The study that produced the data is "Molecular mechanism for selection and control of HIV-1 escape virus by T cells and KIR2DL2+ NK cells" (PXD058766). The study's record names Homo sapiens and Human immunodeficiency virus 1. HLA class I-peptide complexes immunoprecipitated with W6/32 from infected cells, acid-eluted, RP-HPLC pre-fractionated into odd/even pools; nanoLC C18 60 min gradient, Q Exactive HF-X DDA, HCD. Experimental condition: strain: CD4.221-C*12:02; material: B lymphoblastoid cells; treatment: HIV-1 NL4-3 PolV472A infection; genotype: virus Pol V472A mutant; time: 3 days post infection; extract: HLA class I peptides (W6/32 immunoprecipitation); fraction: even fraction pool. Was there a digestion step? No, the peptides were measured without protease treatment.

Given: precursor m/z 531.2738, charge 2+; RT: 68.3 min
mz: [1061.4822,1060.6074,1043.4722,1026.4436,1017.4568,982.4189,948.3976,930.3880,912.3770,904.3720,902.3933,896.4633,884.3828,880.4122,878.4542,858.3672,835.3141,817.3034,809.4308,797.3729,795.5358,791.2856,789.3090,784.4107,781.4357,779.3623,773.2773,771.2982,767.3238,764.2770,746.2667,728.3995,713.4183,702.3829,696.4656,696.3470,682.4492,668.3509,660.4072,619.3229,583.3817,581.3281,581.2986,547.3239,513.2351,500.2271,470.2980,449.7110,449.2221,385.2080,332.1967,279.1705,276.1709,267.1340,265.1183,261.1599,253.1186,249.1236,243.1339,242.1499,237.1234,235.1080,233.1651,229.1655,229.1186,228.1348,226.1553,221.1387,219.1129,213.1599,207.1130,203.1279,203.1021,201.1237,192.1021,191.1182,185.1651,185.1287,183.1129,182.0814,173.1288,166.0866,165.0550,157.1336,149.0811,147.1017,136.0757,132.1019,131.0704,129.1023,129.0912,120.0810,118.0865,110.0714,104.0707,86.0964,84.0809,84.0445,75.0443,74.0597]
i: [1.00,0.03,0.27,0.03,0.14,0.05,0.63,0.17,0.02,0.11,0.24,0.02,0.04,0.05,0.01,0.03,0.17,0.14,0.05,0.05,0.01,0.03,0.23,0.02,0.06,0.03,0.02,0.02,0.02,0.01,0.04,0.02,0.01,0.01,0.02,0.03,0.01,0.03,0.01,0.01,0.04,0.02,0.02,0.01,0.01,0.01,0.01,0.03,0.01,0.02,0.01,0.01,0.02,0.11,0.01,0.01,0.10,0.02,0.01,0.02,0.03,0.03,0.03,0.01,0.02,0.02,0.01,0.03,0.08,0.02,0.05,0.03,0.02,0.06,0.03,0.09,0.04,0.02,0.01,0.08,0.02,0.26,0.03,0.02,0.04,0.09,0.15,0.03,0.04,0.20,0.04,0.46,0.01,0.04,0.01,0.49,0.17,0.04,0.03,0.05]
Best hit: FSSRAFLSF
Reliability: 55%
Observed mass: 1060.533 Da
Fragment assignments: y1 (166.0866), y2 (253.1186), b2 (235.1080), b6 (696.3470), b7 (809.4308), b8 (896.4633), b8-H2O (878.4542), a2 (207.1130), a6 (668.3509), a7 (781.4357), int(AFL) (332.1967), immonium L/I (86.0964), immonium F (120.0810)